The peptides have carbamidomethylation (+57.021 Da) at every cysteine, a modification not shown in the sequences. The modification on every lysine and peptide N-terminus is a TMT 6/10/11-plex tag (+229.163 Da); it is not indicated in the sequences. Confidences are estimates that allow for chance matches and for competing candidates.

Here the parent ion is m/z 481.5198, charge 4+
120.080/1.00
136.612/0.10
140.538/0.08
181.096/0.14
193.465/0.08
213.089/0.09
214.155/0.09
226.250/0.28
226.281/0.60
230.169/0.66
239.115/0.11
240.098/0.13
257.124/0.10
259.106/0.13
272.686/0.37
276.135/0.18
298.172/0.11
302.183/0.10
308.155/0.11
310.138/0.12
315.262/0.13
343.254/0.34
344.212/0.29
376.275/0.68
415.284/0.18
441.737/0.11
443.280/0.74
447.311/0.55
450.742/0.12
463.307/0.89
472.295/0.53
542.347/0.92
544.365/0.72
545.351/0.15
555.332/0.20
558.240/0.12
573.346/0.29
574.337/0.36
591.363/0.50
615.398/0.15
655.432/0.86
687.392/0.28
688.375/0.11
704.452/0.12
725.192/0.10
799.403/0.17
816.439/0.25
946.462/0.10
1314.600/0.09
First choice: LETNEFQQLQSK, 0.99
Modifications: only the fixed ones | Formula: C79[13C]8H141N19[15N]2O27 | Monoisotopic mass: 1922.0515 Da | Matched intensity: 49% | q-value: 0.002 | Protein match: Inhibitor of nuclear factor kappa-B kinase-interacting protein (IKBIP, Q70UQ0)
Peaks accounted for: 120.08: immonium F, 463.31: y2, 376.28: y1, 230.17: cleaved tag, 472.30: b2, 591.36: y3, 574.34: y3-NH3, 343.25: b1, 573.35: b3, 344.21: y4-NH3(2+), 687.39: b4, 816.44: b5, 555.33: b3-H2O, 276.14: int(FQ), 799.40: b5-NH3, 545.35: a3, 315.26: a1, 704.45: y4, 257.12: int(QQ), 946.46: b6-NH3

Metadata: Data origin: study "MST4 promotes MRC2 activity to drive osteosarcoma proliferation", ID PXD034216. The material is from Homo sapiens. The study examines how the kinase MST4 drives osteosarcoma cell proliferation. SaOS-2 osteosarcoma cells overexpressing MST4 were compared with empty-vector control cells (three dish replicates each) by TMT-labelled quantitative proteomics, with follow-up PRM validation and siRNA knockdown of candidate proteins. The sample: strain: SaOS-2; material: osteosarcoma cells; tmt mix: MST4 overexpression and empty vector control, three replicates each. Digested with trypsin. Spectra from Orbitrap Fusion, fragmentation method HCD.